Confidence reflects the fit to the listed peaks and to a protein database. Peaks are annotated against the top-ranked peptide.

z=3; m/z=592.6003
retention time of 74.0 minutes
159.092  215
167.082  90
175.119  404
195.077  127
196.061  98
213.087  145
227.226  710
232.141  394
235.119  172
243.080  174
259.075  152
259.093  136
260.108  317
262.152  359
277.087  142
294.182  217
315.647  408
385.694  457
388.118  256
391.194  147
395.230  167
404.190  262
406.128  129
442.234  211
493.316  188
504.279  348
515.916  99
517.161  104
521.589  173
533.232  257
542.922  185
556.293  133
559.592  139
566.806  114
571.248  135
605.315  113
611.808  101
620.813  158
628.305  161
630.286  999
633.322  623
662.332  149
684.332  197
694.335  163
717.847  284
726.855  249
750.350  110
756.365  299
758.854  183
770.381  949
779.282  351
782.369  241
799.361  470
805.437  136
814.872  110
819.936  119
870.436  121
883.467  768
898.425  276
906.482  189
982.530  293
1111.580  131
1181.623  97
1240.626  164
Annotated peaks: y1 at 175.12, b2-NH3 at 243.08, b2 at 260.11, y2 at 262.15, y6²⁺ at 385.69, internal-EM[+15.9949]E-H2O at 388.12, y3 at 391.19, internal-EM[+15.9949]E at 406.13, y7²⁺ at 442.23, y4 at 504.28, y9²⁺ at 556.29, y10-H2O²⁺ at 611.81, y10²⁺ at 620.81, y5 at 633.32, y11-CH4SO²⁺ at 662.33, y11²⁺ at 694.34, y12-CH4SO²⁺ at 726.86, y12²⁺ at 758.85, y6 at 770.38, y7 at 883.47, y8 at 982.53, y9 at 1111.58, y10 at 1240.63
Ranked matches:
1) MQEM[+15.9949]EEVLHELESR, 90%
Calculated mass: 1774.7866 Da
Matched intensity: 43%
Backbone bonds with an ion: 12 of 13
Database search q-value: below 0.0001
Protein's organism: Danio rerio
Order taken from the database: M1-Q2

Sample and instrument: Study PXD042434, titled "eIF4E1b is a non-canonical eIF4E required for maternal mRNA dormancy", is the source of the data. The sample was prepared from Danio rerio. The protein sample was treated with trypsin for digestion. For these spectra the fragmentation method was HCD.